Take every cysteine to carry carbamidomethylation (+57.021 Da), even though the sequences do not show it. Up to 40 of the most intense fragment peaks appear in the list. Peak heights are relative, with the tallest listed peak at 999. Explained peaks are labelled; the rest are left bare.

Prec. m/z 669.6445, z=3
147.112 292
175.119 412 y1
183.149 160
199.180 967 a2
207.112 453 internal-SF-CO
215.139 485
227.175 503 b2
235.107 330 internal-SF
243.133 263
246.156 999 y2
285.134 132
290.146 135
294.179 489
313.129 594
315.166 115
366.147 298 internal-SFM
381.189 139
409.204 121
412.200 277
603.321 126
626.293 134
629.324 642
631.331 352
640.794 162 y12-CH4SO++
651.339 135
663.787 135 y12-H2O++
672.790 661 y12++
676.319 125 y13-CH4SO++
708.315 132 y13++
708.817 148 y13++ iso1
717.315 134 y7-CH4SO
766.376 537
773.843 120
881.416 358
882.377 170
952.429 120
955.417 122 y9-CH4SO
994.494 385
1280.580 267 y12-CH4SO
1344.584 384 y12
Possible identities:
#1 LLSFMAPIDHTAM(+15.99)SDDAR, strong
Chemical formula: C85H135N23O29S2; Monoisotopic mass: 2005.9237 Da; Precursor mass error: -6.0 ppm; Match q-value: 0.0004; Source protein: Protein AATF (Aatf, Q9JKX4); Position in protein: 489-506

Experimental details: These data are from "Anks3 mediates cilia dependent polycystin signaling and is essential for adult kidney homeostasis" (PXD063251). The sample was prepared from Mus musculus. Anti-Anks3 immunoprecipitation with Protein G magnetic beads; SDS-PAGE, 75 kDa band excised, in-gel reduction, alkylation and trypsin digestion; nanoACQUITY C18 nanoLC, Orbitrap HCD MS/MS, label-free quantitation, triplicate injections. The sample: strain: Pkd1 flox/flox; Pax8rtTA; TetOCre; material: primary kidney cell culture; extract: anti-Anks3 immunoprecipitate, 75 kDa gel band. Protease: trypsin. For these measurements the instrument was Q Exactive Plus.